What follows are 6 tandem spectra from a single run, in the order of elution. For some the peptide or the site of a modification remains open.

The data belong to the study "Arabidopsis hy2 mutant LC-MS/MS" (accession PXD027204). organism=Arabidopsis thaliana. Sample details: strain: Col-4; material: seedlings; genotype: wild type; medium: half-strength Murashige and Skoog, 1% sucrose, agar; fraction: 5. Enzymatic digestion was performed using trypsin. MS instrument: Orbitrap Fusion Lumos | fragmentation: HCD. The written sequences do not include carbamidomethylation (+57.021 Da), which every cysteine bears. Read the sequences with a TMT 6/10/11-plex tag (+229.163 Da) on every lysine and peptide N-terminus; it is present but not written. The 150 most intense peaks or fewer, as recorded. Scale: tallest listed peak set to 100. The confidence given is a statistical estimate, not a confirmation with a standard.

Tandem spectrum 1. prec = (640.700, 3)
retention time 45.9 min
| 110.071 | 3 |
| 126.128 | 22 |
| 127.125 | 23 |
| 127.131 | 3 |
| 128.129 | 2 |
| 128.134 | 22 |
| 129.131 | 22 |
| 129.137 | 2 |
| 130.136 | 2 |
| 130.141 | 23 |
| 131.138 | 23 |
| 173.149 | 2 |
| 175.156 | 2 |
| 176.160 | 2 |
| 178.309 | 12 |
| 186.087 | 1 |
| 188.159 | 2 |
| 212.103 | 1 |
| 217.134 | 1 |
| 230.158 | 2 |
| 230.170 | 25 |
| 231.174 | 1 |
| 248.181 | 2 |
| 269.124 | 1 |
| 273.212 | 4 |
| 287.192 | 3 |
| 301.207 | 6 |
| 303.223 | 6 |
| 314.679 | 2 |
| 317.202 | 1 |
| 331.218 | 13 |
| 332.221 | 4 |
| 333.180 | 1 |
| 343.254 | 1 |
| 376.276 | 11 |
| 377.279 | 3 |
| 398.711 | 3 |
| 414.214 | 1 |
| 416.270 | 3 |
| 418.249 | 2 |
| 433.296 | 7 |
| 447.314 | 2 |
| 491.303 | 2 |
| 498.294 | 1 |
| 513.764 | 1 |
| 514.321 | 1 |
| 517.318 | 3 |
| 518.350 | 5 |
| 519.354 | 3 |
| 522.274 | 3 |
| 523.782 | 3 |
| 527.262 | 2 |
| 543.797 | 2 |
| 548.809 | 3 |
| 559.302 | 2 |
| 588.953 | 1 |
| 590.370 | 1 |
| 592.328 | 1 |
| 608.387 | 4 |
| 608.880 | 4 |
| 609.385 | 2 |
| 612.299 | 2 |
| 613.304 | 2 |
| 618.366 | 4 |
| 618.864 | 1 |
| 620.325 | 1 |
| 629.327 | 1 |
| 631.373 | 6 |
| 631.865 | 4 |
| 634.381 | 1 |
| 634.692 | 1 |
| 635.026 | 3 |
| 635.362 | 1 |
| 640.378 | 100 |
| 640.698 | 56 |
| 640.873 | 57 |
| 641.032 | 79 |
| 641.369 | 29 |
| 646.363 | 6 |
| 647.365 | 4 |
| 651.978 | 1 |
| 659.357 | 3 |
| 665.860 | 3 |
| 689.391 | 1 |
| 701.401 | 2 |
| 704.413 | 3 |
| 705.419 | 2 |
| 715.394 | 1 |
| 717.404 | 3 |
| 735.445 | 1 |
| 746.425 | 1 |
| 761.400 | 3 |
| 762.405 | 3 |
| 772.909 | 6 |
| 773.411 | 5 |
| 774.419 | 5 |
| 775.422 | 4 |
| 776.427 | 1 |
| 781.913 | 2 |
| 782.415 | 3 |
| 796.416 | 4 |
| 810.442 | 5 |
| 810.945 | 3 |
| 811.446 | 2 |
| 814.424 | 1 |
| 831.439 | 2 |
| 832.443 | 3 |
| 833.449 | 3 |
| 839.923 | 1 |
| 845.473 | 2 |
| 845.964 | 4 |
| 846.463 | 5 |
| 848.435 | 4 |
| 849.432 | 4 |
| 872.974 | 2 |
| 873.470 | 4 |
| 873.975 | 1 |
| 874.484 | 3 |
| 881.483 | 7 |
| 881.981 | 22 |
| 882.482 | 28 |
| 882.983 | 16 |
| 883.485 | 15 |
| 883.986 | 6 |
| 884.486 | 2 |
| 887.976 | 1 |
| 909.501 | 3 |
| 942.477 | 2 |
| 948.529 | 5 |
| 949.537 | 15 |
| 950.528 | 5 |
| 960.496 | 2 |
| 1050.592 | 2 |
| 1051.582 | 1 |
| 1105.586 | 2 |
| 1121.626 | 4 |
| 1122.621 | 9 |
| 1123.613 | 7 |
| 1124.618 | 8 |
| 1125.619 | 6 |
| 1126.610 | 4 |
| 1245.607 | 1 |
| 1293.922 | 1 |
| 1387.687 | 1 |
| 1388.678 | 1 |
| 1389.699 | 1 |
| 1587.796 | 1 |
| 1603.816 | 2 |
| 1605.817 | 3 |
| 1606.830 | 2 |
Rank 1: AWGGKEENVDK
Confidence: moderate, 75%
Assigned peaks:
mz,ion
376.276,y1
491.303,y2
590.370,y3
704.413,y4
717.404,y9++
810.442,y10++
301.207,b1
665.860,b8++
715.394,b9++
772.909,b10++
273.212,a1
634.692,parent-H2O+++
635.026,parent-NH3+++
640.698,parent+++
230.170,tag ion
126.128,reporter ion
127.125,reporter ion
127.131,reporter ion
128.129,reporter ion
128.134,reporter ion
129.131,reporter ion
129.137,reporter ion
130.136,reporter ion
130.141,reporter ion
131.138,reporter ion
231.174,tag ion isotope
377.279,y1 isotope
635.362,parent-NH3+++ isotope
641.032,parent+++ isotope
641.369,parent+++ 2nd isotope
705.419,y4 isotope
773.411,b10++ isotope
810.945,y10++ isotope
811.446,y10++ 2nd isotope

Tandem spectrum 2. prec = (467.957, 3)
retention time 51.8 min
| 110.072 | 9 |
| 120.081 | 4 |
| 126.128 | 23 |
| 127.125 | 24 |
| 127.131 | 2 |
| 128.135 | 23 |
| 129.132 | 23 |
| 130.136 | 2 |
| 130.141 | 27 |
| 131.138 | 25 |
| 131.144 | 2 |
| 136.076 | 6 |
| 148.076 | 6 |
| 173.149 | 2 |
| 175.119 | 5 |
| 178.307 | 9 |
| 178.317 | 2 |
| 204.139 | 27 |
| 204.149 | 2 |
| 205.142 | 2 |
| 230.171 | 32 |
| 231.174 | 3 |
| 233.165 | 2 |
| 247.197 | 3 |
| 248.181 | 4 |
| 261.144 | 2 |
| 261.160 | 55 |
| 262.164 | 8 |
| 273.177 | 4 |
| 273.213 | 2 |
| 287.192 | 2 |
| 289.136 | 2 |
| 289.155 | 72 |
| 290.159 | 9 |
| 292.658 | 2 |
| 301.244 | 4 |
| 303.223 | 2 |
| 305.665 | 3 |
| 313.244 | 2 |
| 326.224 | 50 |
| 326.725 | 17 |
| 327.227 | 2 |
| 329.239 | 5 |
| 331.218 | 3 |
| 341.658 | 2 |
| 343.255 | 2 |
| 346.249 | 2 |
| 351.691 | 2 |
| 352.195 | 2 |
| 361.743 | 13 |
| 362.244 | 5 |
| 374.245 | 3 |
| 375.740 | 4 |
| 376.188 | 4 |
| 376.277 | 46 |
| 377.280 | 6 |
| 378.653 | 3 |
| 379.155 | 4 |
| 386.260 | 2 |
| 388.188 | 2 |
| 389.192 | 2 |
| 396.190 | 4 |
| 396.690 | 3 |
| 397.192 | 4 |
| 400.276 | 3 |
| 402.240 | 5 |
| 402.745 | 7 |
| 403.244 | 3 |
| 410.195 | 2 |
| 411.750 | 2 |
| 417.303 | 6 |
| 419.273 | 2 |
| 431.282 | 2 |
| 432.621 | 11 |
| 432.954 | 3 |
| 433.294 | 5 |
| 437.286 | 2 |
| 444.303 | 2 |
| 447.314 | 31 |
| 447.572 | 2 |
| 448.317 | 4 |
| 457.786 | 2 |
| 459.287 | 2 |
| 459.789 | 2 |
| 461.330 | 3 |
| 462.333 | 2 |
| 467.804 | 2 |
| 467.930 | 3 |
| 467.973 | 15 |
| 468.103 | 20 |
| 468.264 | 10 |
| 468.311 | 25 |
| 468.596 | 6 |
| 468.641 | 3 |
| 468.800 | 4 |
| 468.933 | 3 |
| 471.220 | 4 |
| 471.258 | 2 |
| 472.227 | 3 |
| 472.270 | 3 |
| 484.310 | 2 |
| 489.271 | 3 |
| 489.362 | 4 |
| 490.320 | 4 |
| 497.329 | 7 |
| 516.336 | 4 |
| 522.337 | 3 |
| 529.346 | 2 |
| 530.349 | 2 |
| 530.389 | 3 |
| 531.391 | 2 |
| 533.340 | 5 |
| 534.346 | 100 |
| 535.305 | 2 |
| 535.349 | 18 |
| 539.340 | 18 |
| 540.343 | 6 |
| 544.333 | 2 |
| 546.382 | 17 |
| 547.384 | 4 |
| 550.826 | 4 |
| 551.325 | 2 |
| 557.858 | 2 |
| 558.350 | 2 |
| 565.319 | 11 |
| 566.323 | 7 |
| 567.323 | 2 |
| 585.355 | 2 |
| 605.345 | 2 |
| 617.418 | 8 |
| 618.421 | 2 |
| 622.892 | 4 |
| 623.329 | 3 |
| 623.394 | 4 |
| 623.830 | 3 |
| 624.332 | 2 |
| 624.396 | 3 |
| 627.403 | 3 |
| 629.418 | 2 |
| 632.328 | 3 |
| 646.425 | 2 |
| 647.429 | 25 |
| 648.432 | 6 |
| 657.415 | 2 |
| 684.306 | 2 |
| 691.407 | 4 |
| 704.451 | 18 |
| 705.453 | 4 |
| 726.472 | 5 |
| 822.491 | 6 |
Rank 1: not identified

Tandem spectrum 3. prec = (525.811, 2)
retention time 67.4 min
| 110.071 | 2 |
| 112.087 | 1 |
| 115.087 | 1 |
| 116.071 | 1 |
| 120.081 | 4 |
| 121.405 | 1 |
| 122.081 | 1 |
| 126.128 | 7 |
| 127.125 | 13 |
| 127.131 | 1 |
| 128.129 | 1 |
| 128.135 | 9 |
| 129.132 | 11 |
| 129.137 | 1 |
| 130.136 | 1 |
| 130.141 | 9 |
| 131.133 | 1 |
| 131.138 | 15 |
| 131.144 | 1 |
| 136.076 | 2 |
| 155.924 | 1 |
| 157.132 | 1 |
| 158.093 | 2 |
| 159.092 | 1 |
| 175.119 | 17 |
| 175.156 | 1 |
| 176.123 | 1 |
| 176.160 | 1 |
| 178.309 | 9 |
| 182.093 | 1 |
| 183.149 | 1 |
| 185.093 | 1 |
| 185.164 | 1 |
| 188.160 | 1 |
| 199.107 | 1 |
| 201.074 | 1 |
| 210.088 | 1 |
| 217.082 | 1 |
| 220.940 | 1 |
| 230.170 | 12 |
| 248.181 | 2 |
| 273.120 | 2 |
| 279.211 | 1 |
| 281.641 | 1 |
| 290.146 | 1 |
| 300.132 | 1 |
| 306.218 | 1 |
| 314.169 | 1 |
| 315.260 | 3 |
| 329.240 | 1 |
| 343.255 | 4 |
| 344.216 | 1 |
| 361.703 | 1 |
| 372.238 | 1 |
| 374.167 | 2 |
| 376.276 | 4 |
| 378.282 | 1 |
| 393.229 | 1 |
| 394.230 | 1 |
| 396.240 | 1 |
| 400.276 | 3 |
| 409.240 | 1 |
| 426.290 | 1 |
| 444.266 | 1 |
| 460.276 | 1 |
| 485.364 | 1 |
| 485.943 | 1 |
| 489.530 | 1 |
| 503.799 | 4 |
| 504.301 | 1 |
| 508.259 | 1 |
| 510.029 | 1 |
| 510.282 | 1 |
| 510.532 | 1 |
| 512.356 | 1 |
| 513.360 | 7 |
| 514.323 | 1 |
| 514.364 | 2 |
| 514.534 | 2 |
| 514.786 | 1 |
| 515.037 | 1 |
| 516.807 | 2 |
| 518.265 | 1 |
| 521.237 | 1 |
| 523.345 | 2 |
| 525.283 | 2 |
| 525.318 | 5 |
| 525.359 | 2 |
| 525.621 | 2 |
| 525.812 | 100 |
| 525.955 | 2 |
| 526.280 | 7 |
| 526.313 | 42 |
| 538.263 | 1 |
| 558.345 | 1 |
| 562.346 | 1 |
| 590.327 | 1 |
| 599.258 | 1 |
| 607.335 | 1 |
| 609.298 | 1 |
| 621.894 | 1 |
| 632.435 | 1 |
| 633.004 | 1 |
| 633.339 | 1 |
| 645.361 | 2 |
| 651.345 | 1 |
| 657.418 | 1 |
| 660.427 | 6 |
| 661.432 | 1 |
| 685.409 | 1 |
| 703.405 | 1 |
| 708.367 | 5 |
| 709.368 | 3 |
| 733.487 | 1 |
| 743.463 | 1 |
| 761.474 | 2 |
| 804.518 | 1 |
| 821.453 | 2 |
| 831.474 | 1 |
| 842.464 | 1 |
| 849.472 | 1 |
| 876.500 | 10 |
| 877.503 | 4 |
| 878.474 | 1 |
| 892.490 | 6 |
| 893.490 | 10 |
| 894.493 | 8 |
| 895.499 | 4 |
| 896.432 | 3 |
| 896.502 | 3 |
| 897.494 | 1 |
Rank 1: IGLFTDR
Confidence: strong, 85%
Modifications: only the fixed ones
Assigned peaks:
mz,ion
175.119,y1
290.146,y2
538.263,y4
651.345,y5
708.367,y6
343.255,b1
400.276,b2
513.360,b3
660.427,b4
761.474,b5
876.500,b6
158.093,y1-NH3
273.120,y2-NH3
374.167,y3-NH3
521.237,y4-NH3
633.339,y5-H2O
743.463,b5-H2O
315.260,a1
485.364,a3
632.435,a4
733.487,a5
516.807,parent-H2O++
525.812,parent++
217.082,internal TD
112.087,Imm-R-NH3
120.081,Imm-F
230.170,tag ion
126.128,reporter ion
127.125,reporter ion
127.131,reporter ion
128.129,reporter ion
128.135,reporter ion
129.132,reporter ion
129.137,reporter ion
130.136,reporter ion
130.141,reporter ion
131.133,reporter ion
131.138,reporter ion
131.144,reporter ion
176.123,y1 isotope
514.364,b3 isotope
526.313,parent++ isotope
661.432,b4 isotope
709.368,y6 isotope
877.503,b6 isotope

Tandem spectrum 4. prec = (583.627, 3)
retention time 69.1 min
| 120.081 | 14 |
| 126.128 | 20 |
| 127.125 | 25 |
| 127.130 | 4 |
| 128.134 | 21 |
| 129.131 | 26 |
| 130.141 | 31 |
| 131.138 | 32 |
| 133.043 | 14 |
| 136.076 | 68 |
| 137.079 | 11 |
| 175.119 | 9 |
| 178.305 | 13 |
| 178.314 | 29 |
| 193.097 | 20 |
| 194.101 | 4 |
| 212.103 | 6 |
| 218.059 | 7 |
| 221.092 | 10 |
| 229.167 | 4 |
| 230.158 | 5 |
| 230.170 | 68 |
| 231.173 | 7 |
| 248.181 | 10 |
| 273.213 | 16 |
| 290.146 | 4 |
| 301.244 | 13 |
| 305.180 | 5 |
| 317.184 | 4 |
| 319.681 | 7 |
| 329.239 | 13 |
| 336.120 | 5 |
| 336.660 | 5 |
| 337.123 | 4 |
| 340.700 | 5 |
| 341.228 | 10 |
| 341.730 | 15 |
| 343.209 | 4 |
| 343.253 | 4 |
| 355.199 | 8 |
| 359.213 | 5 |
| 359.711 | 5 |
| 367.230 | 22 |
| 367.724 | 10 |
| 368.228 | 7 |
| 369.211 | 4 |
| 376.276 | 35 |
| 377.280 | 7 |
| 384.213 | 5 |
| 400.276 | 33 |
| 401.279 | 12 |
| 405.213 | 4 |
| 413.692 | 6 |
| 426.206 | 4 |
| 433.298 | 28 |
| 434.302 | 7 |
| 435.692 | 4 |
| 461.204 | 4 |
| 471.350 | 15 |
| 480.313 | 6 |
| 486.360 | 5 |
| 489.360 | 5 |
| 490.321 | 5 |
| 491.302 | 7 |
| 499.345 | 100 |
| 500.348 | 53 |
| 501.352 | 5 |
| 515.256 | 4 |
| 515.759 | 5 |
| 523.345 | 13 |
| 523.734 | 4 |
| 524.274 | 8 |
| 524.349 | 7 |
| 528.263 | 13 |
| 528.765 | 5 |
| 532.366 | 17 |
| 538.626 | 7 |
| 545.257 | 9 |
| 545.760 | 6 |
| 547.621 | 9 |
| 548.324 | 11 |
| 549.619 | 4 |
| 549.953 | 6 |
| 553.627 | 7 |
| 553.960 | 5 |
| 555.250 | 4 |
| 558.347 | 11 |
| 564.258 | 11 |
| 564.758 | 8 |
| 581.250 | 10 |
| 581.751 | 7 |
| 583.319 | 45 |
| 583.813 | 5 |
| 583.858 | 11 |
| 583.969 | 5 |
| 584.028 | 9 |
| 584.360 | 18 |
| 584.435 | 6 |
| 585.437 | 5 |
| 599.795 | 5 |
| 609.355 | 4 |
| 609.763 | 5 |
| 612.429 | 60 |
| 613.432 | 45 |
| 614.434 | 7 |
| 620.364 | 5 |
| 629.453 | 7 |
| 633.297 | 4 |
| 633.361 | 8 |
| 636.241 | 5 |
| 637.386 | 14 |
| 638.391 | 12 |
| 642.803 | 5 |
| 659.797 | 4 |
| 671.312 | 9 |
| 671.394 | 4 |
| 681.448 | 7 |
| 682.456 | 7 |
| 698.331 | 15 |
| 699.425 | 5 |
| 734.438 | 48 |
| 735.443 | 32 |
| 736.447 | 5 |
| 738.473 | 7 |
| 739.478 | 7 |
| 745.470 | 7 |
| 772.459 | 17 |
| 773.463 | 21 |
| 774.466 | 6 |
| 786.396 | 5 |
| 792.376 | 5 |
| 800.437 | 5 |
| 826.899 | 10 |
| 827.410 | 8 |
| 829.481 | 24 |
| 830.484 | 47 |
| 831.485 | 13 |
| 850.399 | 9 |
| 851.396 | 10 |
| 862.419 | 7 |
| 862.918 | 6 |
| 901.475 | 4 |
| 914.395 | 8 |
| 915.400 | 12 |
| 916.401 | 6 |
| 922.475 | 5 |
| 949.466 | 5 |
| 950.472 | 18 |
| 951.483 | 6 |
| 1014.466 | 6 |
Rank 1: no peptide assigned

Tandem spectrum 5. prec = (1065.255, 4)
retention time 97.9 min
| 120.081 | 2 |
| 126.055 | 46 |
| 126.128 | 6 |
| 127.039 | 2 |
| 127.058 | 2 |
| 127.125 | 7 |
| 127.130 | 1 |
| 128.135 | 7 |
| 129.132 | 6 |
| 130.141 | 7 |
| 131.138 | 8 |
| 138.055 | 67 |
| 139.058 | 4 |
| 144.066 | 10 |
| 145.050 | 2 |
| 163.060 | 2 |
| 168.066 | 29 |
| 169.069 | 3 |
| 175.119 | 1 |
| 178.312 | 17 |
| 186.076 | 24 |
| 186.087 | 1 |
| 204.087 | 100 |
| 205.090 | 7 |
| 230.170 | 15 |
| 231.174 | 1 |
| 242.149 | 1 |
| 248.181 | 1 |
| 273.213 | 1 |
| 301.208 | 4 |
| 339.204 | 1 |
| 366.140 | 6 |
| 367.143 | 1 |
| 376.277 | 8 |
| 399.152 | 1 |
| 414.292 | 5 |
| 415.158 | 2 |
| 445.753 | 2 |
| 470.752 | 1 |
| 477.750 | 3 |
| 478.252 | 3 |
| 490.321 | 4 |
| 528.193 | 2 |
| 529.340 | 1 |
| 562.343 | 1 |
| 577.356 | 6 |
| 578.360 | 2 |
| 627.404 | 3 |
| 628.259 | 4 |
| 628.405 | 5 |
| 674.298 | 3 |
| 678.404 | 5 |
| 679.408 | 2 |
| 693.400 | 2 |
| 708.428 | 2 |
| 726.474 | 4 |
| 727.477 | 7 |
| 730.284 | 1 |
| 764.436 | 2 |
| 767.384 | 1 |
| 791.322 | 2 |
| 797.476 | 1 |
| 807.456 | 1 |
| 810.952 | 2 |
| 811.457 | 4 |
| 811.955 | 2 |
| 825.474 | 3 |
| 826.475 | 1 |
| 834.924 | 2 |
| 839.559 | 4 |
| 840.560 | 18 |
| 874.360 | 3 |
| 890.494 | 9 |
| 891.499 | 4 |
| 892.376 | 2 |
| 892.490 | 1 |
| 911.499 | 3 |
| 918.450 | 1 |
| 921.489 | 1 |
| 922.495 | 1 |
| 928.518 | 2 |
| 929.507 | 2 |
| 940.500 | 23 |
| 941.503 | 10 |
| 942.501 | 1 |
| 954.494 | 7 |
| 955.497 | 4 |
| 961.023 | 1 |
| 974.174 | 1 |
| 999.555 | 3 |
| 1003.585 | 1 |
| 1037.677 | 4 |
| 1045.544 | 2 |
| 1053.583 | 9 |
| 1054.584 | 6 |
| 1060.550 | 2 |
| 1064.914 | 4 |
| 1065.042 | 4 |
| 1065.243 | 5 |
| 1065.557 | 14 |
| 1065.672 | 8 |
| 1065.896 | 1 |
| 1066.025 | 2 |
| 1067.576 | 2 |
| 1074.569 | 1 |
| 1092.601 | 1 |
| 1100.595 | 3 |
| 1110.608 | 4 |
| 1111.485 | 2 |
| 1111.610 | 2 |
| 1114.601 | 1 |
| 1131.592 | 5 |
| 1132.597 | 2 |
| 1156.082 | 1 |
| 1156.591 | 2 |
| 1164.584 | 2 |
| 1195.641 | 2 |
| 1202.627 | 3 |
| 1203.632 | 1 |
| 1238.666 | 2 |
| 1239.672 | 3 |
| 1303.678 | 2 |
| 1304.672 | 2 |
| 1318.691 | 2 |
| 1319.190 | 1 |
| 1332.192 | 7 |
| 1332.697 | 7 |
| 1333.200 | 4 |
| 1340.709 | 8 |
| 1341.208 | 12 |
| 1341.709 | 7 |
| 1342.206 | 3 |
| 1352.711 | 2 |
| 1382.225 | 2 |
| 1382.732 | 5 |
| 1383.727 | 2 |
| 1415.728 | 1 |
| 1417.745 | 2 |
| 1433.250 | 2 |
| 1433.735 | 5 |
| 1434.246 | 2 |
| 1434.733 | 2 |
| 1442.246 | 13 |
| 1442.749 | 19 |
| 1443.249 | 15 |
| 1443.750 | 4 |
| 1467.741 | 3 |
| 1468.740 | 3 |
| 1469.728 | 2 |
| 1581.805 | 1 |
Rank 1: no confident match

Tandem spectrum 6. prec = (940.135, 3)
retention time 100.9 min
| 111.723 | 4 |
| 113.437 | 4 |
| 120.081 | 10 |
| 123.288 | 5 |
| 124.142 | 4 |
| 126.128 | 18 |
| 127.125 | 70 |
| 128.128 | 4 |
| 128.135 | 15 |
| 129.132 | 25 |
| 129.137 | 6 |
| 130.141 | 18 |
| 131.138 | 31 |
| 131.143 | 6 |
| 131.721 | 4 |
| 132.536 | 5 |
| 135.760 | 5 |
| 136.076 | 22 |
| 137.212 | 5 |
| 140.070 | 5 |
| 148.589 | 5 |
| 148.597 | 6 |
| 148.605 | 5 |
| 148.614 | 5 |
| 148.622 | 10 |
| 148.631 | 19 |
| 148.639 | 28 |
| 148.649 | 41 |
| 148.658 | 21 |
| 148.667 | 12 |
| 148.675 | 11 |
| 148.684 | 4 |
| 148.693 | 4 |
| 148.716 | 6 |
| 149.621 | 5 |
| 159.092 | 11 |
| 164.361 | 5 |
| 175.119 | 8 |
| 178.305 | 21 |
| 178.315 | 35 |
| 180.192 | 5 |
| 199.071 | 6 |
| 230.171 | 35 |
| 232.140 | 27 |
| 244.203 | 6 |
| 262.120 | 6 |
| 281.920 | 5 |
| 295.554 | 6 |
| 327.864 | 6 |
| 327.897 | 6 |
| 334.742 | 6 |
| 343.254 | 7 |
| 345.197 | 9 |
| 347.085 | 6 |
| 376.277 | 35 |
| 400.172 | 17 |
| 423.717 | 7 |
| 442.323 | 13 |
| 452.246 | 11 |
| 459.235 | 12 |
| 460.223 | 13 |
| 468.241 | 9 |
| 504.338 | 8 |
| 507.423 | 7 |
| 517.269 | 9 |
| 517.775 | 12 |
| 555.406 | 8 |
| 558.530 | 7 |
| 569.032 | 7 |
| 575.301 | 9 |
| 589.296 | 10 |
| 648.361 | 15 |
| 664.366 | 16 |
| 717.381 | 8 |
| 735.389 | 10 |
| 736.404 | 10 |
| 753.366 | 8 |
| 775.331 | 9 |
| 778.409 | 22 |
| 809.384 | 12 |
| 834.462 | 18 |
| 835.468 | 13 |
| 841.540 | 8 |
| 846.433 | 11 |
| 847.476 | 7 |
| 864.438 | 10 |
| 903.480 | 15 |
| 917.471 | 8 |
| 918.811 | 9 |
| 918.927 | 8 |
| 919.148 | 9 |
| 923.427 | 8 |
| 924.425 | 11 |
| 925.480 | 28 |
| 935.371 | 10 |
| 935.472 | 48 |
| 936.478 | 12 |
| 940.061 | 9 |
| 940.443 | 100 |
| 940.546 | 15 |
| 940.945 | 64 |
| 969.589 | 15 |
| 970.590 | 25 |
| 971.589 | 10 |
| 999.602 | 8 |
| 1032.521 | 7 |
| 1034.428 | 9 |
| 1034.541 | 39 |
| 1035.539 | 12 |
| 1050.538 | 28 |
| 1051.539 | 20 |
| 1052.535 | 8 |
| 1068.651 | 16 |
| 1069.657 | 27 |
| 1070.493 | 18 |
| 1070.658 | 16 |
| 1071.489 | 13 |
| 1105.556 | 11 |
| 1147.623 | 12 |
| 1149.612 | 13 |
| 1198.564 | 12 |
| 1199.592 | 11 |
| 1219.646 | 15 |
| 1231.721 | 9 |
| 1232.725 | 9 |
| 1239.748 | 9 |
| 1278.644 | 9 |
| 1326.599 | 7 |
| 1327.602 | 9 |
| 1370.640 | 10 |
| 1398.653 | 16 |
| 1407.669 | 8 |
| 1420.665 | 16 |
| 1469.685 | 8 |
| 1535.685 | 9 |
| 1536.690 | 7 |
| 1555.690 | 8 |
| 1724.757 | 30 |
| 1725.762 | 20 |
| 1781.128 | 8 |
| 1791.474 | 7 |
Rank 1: MLSSESAVLAETGDSWFNCQK
Confidence: strong, 95%
Modifications: only the fixed ones
Assigned peaks:
mz,ion
376.277,y1
504.338,y2
664.366,y3
778.409,y4
925.480,y5
1370.640,y9
648.361,b4
864.438,b6
935.472,b7
1034.541,b8
1147.623,b9
917.471,b7-H2O
120.081,Imm-F
159.092,Imm-W
230.171,tag ion
126.128,reporter ion
127.125,reporter ion
128.128,reporter ion
128.135,reporter ion
129.132,reporter ion
129.137,reporter ion
130.141,reporter ion
131.138,reporter ion
131.143,reporter ion
936.478,b7 isotope
1035.539,b8 isotope